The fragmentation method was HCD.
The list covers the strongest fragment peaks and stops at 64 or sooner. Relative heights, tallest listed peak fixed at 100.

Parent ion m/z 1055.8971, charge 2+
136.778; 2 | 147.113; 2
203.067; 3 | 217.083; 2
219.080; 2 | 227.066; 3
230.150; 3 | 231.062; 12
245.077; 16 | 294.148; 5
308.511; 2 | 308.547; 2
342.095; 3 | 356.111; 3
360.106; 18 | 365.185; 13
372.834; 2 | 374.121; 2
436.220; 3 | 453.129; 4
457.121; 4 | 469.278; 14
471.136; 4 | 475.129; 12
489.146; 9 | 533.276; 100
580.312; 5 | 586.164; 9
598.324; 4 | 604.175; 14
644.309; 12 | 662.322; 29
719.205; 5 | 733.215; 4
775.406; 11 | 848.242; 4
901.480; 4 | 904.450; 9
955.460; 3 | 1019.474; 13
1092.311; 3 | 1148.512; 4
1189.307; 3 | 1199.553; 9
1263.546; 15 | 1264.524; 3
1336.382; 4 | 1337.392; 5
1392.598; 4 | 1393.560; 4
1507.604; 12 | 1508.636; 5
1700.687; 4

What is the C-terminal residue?
K, that is, lysine.

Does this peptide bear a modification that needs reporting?
Affirmative: oxidation on M17.

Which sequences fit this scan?
DDEDEDEDEDEIEPAAM(+15.99)K (near certain, 99%)

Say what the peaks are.
y1 (147.11), a2 (203.07), int(DE-CO) (217.08), int(AM(+15.99)) (219.08), int(DE-H2O) (227.07), y2-CH4SO (230.15), b2 (231.06), int(DE) (245.08), y2 (294.15), b3-H2O (342.10), int(EDE-H2O) (356.11), b3 (360.11), y3 (365.19), int(EDE) (374.12), y4 (436.22), b4-H2O (457.12), y5-CH4SO (469.28), b4 (475.13), int(DEDE) (489.15), y5 (533.28), b5-H2O (586.16), y6-CH4SO (598.32), b5 (604.18), y6-H2O (644.31), y6 (662.32), b6 (719.21), y7 (775.41), b7 (848.24), y8 (904.45), y9 (1019.47), b9 (1092.31), y10 (1148.51), y11-CH4SO (1199.55), y11 (1263.55), b11 (1336.38), b11 M+1 (1337.39), y12 (1392.60), y13 (1507.60)

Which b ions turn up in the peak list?
b2, b3, b4, b5, b6, b7, b9 and b11.